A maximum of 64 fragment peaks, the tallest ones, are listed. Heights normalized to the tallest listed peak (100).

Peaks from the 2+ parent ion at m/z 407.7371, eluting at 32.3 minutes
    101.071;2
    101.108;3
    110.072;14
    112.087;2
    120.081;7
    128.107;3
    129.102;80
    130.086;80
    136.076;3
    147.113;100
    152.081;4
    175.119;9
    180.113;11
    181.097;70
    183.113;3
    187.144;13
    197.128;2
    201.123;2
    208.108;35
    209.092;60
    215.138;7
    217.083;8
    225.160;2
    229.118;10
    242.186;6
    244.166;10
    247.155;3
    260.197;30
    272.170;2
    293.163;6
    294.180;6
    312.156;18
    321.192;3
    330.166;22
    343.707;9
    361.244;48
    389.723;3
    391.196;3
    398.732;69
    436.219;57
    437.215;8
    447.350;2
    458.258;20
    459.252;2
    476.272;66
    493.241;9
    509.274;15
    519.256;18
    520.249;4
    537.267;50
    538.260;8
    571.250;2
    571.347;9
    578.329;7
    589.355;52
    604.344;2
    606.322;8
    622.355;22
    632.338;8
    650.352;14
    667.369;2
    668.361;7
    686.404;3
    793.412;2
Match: QPLDTLK
Conf.: 0.95
Competing matches: none
Elemental formula: C36H63N9O12
Theoretical neutral mass: 813.4596 Da
Precursor mass error: +0.0 ppm
Explained intensity: 76%
Observed mass: 813.460 Da
Order taken from the database: none
Peak labels: 101.07 -> a1; 101.11 -> immonium K; 129.10 -> y1-H2O; 130.09 -> y1-NH3; 147.11 -> y1; 187.14 -> TL-CO internal; 197.13 -> TL-H2O internal; 201.12 -> LD-CO internal; 208.11 -> b2-H2O; 209.09 -> b2-NH3; 215.14 -> TL internal; 217.08 -> DT internal; 229.12 -> LD internal; 242.19 -> y2-H2O; 260.20 -> y2; 312.16 -> LDT-H2O internal; 321.19 -> b3-H2O; 330.17 -> LDT internal; 343.71 -> y6++; 361.24 -> y3; 398.73 -> parent-H2O++; 436.22 -> b4-H2O; 458.26 -> y4-H2O; 476.27 -> y4; 537.27 -> b5-H2O; 571.35 -> y5-H2O; 589.36 -> y5; 650.35 -> b6-H2O; 668.36 -> b6; 686.40 -> y6

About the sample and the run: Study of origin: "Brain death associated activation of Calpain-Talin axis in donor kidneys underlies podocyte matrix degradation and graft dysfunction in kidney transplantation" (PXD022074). The material is from Homo sapiens. The sample: run type: fraction series; material: kidney cortex biopsy, pooled; fraction: gel slice 16. Digestion: trypsin. Instrument used: Q Exactive HF.